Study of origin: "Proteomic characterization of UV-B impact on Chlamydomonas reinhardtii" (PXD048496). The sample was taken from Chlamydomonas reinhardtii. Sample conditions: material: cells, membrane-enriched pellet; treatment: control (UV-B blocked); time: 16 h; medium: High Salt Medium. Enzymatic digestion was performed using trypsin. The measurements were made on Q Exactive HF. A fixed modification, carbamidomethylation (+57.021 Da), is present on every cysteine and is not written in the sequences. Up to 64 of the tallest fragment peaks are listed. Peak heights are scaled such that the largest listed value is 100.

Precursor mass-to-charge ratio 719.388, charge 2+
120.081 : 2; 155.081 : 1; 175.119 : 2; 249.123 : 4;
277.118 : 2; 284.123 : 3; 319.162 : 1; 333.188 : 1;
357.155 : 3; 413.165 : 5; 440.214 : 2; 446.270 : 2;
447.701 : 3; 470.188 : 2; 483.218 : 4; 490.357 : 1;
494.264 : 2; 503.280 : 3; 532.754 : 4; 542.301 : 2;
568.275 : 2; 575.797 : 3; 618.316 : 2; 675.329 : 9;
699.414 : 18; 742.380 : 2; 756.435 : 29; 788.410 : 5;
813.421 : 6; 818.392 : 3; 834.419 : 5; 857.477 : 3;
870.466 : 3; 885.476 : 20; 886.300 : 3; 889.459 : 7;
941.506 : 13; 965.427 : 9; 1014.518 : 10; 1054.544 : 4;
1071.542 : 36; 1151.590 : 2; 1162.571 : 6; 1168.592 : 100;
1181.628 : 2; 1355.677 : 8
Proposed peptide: LGVPGEEGPGVLSAR
Confidence in the match: very strong, 99%
Competing matches: nothing close
Modified residues: none
Calculated mass: 1436.7623 Da
Matched intensity: 65%
Cleavages seen: 9 of 14
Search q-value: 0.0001
From protein: NADPH:adrenodoxin oxidoreductase, mitochondrial (CHLRE_13g562550v5, A0A2K3CZ17)
Neutral mass: 1436.761 Da
Residues whose order the peaks leave open: L1-V3, P9-V11, S13-A14
Fragment annotation:
ion	m/z
y1	175.119
y3	333.188
y4	446.270
y7	699.414
y8	756.435
y9	885.476
y10	1014.518
y11	1071.542
y12	1168.592
y12-18^2+	575.797
int(PG)	155.081
int(PGE)	284.123
int(PGEE)	413.165
int(PGEEG)	470.188